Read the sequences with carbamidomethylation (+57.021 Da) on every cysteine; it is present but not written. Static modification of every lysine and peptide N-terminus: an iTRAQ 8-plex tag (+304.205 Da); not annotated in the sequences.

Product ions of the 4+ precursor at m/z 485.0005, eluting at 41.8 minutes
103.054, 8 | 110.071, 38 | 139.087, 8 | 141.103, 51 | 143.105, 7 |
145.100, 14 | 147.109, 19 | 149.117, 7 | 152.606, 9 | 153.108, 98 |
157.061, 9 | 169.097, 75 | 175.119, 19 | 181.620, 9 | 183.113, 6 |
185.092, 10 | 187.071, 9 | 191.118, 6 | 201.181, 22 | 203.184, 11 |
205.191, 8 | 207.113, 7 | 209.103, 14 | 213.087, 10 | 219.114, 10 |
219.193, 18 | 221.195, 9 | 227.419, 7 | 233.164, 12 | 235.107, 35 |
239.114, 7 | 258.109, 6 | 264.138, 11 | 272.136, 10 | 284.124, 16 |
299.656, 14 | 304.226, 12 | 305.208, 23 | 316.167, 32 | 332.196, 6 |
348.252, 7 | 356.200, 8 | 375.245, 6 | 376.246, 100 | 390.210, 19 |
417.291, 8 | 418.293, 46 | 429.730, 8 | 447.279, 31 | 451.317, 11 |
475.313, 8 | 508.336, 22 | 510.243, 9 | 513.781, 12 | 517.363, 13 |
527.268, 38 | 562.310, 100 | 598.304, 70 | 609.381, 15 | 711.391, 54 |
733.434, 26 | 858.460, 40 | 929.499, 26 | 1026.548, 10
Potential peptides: {"AADFSDPAFLAHTNR": "99%"}
Modified residues: only the fixed ones
Calculated mass: 1935.9746 Da
Explained intensity: 66%
Bond coverage: 11 of 14
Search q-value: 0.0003
Order not shown by the fragments: F4-D6, T13-N14
Peak assignments:
175.12 → y_1
390.21 → y_3
527.27 → y_4
264.14 → y_4++
598.30 → y_5
299.66 → y_5++
711.39 → y_6
356.20 → y_6++
858.46 → y_7
429.73 → y_7++
929.50 → y_8
1026.55 → y_9
513.78 → y_9++
376.25 → b_1
447.28 → b_2
562.31 → b_3
272.14 → y_2-NH3
510.24 → y_4-NH3
348.25 → a_1
141.10 → int PA-CO
169.10 → int PA
185.09 → int DP-CO
187.07 → int AD
191.12 → int AF-CO
207.11 → int FS-CO
209.10 → int AH
213.09 → int DP
219.11 → int AF
235.11 → int FS
239.11 → int HT
284.12 → int DPA
316.17 → int PAF
332.20 → int AFL
110.07 → imm H

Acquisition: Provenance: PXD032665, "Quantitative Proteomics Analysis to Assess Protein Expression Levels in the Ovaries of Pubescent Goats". This one is from Capra hircus. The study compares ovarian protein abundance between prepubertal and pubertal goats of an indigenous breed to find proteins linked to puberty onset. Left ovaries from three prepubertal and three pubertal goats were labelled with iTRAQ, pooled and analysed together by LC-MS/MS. Sample conditions: strain: Anhui white goat; material: ovary; itraq mix: prepubertal and pubertal ovaries. The digesting enzyme was trypsin. Note that the instrument was Q Exactive HF.